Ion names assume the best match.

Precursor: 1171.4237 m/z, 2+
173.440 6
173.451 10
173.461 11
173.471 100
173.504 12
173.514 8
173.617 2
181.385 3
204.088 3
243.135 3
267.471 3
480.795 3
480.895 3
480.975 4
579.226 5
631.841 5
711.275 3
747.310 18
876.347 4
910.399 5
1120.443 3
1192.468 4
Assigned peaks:
579.23  y5
747.31  y7
876.35  y8
1120.44  y10
243.14  b2
Best match: LEC(cm)IDNDEC(cm)ADEEPAC(cm)EGGR [fairly high]
PTMs: carboxymethylation on C3, carboxymethylation on C9 and carboxymethylation on C16; Elemental formula: C89H136N24O44S3; Calculated monoisotopic mass: 2340.8304 Da; Bond coverage: 5 of 19; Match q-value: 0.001; Measured neutral mass: 2340.833 Da

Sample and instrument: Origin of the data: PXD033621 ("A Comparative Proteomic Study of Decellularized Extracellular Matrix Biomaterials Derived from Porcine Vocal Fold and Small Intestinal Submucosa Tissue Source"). The analysed material came from Sus scrofa. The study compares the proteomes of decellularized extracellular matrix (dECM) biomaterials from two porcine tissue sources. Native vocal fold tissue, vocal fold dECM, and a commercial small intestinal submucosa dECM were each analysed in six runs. Peptides were produced with trypsin as the protease. Instrument used: Orbitrap Fusion.